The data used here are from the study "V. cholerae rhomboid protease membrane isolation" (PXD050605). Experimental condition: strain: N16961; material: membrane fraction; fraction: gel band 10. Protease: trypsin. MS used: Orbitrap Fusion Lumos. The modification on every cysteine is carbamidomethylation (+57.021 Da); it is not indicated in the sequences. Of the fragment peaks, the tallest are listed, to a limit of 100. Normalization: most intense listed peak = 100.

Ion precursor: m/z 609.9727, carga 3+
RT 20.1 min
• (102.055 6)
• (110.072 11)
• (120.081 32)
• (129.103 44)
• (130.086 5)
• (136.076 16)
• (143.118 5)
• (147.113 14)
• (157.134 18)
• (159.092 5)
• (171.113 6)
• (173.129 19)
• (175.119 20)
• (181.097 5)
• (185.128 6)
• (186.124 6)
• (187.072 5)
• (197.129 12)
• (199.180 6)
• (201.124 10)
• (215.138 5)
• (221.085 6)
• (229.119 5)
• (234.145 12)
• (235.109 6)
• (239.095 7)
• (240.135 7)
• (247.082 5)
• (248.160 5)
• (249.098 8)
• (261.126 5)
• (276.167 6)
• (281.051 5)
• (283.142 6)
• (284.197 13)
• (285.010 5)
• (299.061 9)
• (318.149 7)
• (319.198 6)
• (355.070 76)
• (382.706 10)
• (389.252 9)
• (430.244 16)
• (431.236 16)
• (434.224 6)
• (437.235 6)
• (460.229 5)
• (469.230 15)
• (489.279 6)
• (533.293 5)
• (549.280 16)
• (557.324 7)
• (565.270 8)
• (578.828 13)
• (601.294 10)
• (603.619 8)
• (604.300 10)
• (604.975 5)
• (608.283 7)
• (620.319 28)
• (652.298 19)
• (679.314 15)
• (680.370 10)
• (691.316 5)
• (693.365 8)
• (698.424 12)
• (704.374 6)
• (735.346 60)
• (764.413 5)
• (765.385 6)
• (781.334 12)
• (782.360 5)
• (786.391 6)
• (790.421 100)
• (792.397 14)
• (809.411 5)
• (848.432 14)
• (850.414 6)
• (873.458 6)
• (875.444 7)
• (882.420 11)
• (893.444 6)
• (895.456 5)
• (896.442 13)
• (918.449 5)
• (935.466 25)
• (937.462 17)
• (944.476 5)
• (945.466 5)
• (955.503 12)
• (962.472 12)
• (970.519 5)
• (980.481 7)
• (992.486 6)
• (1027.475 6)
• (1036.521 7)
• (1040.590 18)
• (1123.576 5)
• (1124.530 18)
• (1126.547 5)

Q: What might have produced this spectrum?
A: ALGGHENLTSIDACITR (0.99)

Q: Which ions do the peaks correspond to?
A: 735.346: y_6, 620.319: y_5, 935.466: y_8, 175.119: y_1, 157.134: a_2, 549.280: y_4, 679.314: b_7, 848.432: y_7, 792.397: b_8, 962.472: b_10-H2O, 110.072: imm H, 604.300: prec-NH3^3, 389.252: y_3, 565.270: b_6, 980.481: b_10, 1036.521: y_9, 875.444: b_9-H2O, 283.142: b_6^2, 765.385: y_13^2, 102.055: imm E, 185.128: b_2, 186.124: y_3-H2O^2, 893.444: b_9, 276.167: y_2, 918.449: y_8-NH3
Probable co-eluting peptide: LGIM[+15.9949]PGFGGTVR, 2+, precursor 610.83. Ions: 171.113: b_2, 284.197: b_3, 431.236: b_4, 489.279: y_5, 693.365: y_7, 790.421: y_8, 937.462: y_9